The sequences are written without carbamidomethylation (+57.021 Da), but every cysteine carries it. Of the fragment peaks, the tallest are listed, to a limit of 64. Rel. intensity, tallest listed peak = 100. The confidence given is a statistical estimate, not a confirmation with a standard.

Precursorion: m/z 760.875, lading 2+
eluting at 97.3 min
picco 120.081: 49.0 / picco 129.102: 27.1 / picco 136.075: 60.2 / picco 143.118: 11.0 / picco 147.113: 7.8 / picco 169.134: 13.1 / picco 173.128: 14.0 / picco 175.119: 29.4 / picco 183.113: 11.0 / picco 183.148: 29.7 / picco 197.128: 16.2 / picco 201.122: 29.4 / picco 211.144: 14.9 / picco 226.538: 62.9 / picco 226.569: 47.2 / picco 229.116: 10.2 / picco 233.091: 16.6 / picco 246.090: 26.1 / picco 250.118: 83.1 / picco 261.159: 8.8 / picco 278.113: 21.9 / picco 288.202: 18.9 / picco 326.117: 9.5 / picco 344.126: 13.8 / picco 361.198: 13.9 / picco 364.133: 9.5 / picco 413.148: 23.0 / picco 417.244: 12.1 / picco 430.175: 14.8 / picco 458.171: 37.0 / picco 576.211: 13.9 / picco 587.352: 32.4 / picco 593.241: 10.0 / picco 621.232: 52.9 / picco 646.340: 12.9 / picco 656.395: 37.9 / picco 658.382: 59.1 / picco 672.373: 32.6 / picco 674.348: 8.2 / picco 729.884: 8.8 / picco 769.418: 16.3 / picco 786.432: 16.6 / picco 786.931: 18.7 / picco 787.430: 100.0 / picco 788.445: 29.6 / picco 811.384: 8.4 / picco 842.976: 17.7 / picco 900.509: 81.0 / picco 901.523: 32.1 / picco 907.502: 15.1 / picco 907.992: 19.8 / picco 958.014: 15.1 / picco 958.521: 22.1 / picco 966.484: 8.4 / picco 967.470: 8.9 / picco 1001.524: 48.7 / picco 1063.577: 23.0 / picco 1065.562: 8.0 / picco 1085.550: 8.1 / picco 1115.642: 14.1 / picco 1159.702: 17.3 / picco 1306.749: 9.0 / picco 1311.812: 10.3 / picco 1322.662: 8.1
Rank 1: [Gln->pyro-Glu]-QTMNYLEAGIELR 0.99
Calculated monoisotopic mass: 1519.7341 Da; Explained intensity: 36%; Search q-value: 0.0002; Protein match: Type II secretory pathway, component PulD (Ferpe_1676, H9UDZ1); Position in protein: 1279-1291; Organism: Fervidobacterium pennivorans; Order not fixed by the main ion series: Q1-M3, G9-I10
Assigned peaks: 136.075: Imm-Y, 175.119: y1, 288.202: y2, 326.117: b3-H2O, 344.126: b3, 417.244: y3, 430.175: a4, 458.171: b4, 587.352: y5, 593.241: a5, 621.232: b5, 658.382: y6, 769.418: y7-H2O, 787.430: y7, 900.509: y8, 1063.577: y9

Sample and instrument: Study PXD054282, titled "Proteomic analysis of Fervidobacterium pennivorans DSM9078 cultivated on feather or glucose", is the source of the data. This one is from Fervidobacterium pennivorans DSM 9078. Experimental condition: strain: DSM 9078; genome: CP003260. Proteins were proteolysed with trypsin. Spectrometer: Orbitrap Exploris 480.